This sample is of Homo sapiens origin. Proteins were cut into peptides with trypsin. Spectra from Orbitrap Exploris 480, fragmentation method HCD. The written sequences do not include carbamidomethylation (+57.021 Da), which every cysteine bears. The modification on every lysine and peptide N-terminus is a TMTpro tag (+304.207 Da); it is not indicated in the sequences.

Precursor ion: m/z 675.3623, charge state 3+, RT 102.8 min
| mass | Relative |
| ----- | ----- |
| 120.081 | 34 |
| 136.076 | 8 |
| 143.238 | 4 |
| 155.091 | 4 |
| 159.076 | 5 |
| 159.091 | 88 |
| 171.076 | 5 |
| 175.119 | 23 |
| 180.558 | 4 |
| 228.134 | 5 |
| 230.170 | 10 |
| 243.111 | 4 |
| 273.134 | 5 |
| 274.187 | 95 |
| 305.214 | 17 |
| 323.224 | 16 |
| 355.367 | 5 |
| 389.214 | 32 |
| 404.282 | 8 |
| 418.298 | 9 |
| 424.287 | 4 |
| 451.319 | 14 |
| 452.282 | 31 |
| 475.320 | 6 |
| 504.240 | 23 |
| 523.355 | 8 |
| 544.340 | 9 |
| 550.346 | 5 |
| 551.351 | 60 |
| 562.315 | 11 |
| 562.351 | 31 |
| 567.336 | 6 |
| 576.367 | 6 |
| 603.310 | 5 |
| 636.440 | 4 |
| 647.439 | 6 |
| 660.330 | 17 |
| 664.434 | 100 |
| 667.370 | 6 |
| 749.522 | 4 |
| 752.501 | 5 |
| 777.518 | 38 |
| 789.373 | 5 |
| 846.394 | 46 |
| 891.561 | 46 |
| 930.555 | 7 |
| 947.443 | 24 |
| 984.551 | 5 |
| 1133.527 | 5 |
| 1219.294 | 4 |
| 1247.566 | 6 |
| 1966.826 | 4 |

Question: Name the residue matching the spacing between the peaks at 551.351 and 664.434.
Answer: The difference is 113.083, which corresponds to leucine or isoleucine (L/I), residue mass 113.084.

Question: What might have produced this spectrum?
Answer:
1. FVLINWTGEGVN(+0.98)DVR 0.99

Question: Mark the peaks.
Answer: imm(F) 120.081, int. TG 159.076, imm(W) 159.091, y1 175.119, int. IN 228.134, y2 274.187, cleaved tag 305.214, y3 389.214, a1 424.287, b1 452.282, y4 504.240, a2 523.355, b2 551.351, y5 603.310, a3 636.440, y6 660.330, b3 664.434, a4 749.522, b4 777.518, y7 789.373, y8 846.394, b5 891.561, y9 947.443, y10 1133.527, y11 1247.566

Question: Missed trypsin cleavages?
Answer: None.

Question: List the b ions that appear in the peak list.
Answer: b1, b2, b3, b4 and b5.

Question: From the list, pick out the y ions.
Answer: y1, y2, y3, y4, y5, y6, y7, y8, y9, y10 and y11.